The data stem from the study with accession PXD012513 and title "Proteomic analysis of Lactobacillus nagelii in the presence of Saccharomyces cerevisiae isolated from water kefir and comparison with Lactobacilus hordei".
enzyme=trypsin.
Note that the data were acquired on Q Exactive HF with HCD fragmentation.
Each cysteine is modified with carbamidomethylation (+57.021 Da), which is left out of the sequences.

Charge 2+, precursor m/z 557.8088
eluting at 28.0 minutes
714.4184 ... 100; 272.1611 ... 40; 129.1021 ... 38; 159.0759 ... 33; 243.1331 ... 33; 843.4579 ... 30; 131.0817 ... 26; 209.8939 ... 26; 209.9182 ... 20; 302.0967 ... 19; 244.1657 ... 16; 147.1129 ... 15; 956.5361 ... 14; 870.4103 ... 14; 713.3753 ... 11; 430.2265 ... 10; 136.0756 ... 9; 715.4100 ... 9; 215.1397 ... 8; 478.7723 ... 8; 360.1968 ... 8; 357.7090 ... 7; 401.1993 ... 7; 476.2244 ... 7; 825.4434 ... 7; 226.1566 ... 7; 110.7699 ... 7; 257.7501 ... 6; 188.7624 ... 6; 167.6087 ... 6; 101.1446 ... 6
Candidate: SALEPNEVKK [probable]
Molecular formula: C48H83N13O17 | Calculated monoisotopic mass: 1113.6030 Da | Precursor error: +0.1 ppm | Share of listed intensity explained: 69% | Bond coverage: 4 of 9 | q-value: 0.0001 | Protein match: Septum site-determining protein MinD (BSQ49_04700, A0A3S6QTC1) | Residues: 96-105 | Stretches of unproven order: S1-A2, P5-K9
Interpreted peaks: {"y6": 714.4184, "b3": 272.1611, "y1-H2O": 129.1021, "b2": 159.0759, "internal-LE": 243.1331, "y7": 843.4579, "a2": 131.0817, "a3": 244.1657, "y1": 147.1129, "y8": 956.5361, "internal-LE-CO": 215.1397, "y8^2": 478.7723, "y6^2": 357.7090, "b4": 401.1993, "y7-H2O": 825.4434}